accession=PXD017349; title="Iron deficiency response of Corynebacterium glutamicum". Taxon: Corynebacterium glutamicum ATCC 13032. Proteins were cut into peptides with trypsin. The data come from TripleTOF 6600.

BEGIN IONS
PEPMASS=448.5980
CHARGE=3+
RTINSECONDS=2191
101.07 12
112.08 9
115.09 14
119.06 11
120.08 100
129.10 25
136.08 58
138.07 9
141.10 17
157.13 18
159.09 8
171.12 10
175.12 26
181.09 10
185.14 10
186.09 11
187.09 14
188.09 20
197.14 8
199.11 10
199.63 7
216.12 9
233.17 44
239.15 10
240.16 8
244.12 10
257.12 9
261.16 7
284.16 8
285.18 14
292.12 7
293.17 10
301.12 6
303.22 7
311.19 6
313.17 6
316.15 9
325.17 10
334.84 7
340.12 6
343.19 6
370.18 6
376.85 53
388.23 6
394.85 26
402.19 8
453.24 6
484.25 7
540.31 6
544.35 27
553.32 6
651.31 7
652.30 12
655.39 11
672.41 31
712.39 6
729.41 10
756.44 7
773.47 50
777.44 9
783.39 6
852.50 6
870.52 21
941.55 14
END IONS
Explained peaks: y1 +R 175.12, y2 +K 303.22, y5 +GAI 544.35, y6 +Q 672.41, y7 +T 773.47, y8 +P 870.52, y9 +A 941.55, y6-NH3 655.39, y7-NH3 756.44, y8-H2O 852.50, b6-H2O 553.32, b8-NH3 783.39, a2 115.09, Imm-Q 101.07, Imm-F 120.08
Candidate: AAFIAPTQGAIKR [near certain]
Modified residues: none
Calculated mass: 1342.7721 Da
Bonds covered: 7 of 12
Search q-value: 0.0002
Observed mass: 1342.772 Da